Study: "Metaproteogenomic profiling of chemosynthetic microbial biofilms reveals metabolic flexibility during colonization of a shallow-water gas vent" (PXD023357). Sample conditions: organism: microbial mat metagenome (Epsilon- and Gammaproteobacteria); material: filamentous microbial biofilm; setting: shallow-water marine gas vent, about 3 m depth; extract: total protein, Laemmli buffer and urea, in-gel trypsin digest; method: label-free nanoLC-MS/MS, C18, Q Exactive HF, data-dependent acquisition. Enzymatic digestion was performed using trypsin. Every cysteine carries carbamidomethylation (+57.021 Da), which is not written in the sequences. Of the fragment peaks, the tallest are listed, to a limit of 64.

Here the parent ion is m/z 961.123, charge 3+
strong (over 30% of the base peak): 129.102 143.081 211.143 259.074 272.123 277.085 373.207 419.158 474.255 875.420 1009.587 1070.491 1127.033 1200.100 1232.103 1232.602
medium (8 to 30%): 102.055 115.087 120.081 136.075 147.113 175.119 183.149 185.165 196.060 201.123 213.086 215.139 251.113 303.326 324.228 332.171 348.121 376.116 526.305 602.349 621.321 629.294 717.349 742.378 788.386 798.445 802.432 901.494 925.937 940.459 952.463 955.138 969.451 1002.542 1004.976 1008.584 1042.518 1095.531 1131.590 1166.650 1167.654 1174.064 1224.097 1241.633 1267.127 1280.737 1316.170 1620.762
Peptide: AAEM(+15.99)PIIMASTEGGM(+15.99)DIETVAEKTPEK, probability 0.99
Mods: oxidation on M4 and oxidation on M15
Formula: C120H201N29O46S3
Monoisotopic mass: 2880.3443 Da
Intensity explained: 68%
Neutral mass: 2880.347 Da
Order not fixed by the main ion series: P5-I6, G13-I17, A21-E22, P25-E26
Fragment assignments: 102.06 (immonium E), 115.09 (a2), 129.10 (y1-18), 143.08 (b2), 147.11 (y1), 183.15 (int PI-28), 201.12 (int TV), 211.14 (int PI), 259.07 (int EM(+15.99)-18), 272.12 (b3), 277.09 (int EM(+15.99)), 324.23 (int PII), 348.12 (int AEM(+15.99)), 373.21 (y3), 419.16 (b4), 474.26 (y4), 526.31 (int PIIMA), 602.35 (y5), 629.29 (b6), 742.38 (b7), 802.43 (y7), 875.42 (y16(2+)), 901.49 (y8), 925.94 (y17(2+)), 969.45 (y18(2+)), 1002.54 (y9), 1004.98 (y19(2+)), 1070.49 (y20(2+)), 1127.03 (y21(2+)), 1131.59 (y10), 1200.10 (y23-64(2+)), 1232.10 (y23(2+)), 1232.60 (y23(2+)+i), 1620.76 (y15)